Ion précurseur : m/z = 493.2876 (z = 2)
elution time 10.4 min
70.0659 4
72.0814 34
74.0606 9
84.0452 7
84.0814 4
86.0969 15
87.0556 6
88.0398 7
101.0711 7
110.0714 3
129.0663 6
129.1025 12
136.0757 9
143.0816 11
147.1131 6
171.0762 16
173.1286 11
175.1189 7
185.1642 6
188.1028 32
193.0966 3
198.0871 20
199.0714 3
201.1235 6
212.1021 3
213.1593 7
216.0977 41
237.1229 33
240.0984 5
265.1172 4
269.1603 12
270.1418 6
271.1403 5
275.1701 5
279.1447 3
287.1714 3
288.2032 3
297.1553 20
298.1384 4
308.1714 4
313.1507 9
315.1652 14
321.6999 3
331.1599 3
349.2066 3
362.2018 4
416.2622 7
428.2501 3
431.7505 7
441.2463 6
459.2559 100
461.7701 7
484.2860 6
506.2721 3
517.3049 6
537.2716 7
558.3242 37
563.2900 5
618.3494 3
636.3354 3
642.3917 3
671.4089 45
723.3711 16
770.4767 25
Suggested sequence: NTVIVPSGAK 0.99
Modified residues: none
Molecular formula: C43H76N12O14
Share of listed intensity explained: 69%
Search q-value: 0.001
Residues the ladder does not order: N1-T2, G8-A9
Fragment annotation: {"y1": 147.11, "y3": 275.17, "y4": 362.20, "y5": 459.26, "y6": 558.32, "y7": 671.41, "y8": 770.48, "b2": 216.10, "b3": 315.17, "b4": 428.25, "y1-H2O": 129.10, "y2-NH3": 201.12, "y5-H2O": 441.25, "b2-H2O": 198.09, "b2-NH3": 199.07, "b3-H2O": 297.16, "b3-NH3": 298.14, "a1": 87.06, "a2": 188.10, "a3": 287.17, "prec-H2O(2+)": 484.29, "int. GA-CO": 101.07, "int. GA": 129.07, "int. VI-CO": 185.16, "int. VI": 213.16, "int. PSGA": 313.15, "immonium P": 70.07, "immonium V": 72.08, "immonium T": 74.06, "immonium K-NH3": 84.08, "immonium L/I": 86.10}

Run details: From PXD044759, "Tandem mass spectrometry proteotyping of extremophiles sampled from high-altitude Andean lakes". Recorded for this sample: organism: unclassified Chromatiaceae bacterium; strain: isolate SS13; material: cells. Enzyme: trypsin. Acquired on Q Exactive HF.